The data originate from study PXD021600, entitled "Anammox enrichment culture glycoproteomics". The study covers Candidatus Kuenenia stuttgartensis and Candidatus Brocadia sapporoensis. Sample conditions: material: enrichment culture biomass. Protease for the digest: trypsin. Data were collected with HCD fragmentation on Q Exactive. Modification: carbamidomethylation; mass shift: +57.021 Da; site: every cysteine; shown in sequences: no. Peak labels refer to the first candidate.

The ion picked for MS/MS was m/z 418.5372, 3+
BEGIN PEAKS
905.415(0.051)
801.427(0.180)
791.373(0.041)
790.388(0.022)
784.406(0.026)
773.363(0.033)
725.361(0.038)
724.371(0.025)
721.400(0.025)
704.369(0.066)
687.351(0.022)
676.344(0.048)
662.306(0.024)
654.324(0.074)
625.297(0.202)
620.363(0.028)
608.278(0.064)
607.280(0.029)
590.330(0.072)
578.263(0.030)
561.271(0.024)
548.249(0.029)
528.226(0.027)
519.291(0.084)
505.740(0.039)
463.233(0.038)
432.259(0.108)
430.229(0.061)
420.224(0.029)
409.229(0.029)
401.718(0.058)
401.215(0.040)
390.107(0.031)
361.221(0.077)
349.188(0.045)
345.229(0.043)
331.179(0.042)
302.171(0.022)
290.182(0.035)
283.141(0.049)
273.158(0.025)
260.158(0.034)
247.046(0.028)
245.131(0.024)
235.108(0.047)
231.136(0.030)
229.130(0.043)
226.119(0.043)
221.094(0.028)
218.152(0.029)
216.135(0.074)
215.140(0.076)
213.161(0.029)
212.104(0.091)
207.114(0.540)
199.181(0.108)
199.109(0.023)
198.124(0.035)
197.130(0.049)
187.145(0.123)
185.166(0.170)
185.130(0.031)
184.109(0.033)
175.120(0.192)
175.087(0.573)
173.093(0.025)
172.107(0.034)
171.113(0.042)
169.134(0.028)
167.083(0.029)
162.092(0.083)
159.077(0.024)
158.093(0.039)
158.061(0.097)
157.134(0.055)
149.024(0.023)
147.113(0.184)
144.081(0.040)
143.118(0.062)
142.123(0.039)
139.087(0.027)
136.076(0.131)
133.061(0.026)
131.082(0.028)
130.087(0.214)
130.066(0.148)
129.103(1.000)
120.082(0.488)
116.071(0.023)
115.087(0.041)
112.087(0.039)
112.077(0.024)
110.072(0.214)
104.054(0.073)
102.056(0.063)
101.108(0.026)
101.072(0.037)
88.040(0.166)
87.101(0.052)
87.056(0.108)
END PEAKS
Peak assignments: 87.056 -> Imm-N, 88.040 -> a1, 101.108 -> Imm-K, 102.056 -> Imm-E, 112.087 -> Imm-R-NH3, 120.082 -> Imm-F, 129.103 -> y1-H2O, 130.087 -> y1-NH3, 147.113 -> y1, 216.135 -> a2, 226.119 -> b2-H2O, 331.179 -> y2-H2O, 349.188 -> y2, 463.233 -> y3, 505.740 -> y7++, 561.271 -> y8-NH3++, 578.263 -> y4, 676.344 -> b5, 773.363 -> b6-H2O, 791.373 -> b6, 905.415 -> b7
Best candidate: DKRFEDNW[Oxidation]K (prob. 75%)